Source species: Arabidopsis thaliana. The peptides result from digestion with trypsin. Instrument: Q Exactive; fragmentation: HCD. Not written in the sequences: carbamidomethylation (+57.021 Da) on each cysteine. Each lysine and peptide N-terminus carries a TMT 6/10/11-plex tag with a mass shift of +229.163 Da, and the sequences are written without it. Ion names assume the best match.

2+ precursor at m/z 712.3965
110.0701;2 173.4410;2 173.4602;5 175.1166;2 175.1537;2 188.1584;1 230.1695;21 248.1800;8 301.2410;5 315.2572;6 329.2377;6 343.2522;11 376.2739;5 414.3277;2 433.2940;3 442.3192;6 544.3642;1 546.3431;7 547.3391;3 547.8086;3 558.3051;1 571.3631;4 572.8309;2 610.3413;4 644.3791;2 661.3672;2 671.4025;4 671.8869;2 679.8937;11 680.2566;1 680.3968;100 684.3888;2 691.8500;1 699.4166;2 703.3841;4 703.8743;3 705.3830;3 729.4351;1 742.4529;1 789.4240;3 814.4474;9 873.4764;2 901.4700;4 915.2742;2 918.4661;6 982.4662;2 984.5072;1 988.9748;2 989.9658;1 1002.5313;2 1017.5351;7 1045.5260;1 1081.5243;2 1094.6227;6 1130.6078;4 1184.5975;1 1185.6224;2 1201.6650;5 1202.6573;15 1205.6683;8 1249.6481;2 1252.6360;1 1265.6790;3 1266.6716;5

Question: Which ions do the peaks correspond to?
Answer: 376.2739: y1, 610.3413: y3, 982.4662: y6, 1081.5243: y7, 343.2522: b1, 442.3192: b2, 571.3631: b3, 699.4166: b4, 814.4474: b5, 901.4700: b6, 546.3431: y3-CH4SO, 661.3672: y4-CH4SO, 789.4240: y5-CH4SO, 918.4661: y6-CH4SO, 1017.5351: y7-CH4SO, 315.2572: a1, 414.3277: a2, 680.3968: precursor-CH4SO^2+, 703.3841: precursor-H2O^2+, 703.8743: precursor-NH3^2+, 230.1695: whole tag

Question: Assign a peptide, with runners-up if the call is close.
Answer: LVEQDSM[+15.9949]K
Match confidence: very high
Other possibilities: nothing close

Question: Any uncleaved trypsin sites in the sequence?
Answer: None present.